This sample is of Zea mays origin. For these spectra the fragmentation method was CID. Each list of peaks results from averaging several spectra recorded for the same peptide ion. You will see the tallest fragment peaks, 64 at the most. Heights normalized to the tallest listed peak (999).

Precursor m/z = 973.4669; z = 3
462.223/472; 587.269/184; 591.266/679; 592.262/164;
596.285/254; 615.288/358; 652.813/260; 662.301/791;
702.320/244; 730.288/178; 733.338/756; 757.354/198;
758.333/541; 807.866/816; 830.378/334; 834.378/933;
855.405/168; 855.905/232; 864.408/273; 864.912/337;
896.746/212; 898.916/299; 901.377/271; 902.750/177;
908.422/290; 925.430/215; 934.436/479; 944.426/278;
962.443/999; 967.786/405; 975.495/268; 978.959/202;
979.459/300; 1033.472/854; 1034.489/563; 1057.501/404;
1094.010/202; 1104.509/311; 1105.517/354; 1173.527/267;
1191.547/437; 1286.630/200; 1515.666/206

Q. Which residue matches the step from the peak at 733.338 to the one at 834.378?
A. The spacing comes out at 101.040. That corresponds to threonine (T), residue mass 101.048.

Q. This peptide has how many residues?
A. Residues: 29.

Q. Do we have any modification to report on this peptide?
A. None to report.

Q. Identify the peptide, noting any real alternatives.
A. TISPSESGANIDLDDVLSAAQTAAESAER (99%)

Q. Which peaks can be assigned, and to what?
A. 462.223 = y4, 587.269 = y12-18^2, 591.266 = y5, 592.262 = y5 iso1, 596.285 = y12^2, 615.288 = b6, 652.813 = y13^2, 662.301 = y6, 702.320 = b7, 733.338 = y7, 830.378 = b9, 834.378 = y8, 864.912 = y17-18^2, 944.426 = b10, 962.443 = y9, 967.786 = precursor-17^3, 978.959 = y19-18^2, 979.459 = y19-17^2, 1033.472 = y10, 1034.489 = y10 iso1, 1057.501 = b11, 1104.509 = y11, 1105.517 = y11 iso1, 1173.527 = y12-18, 1191.547 = y12, 1286.630 = y13-18, 1515.666 = b15

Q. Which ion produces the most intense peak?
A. m/z 962.443 is assigned as y9, that is, the last 9 residues (QTAAESAER), charge 1+.

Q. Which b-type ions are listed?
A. b6, b7, b9, b10, b11 and b15.

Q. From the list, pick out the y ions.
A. y4, y5, y6, y7, y8, y9, y10, y11, y12 and y13.

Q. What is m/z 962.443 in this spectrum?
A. Ion: y9. m/z: 962.443. Corresponds to the last 9 residues (QTAAESAER), charge 1+.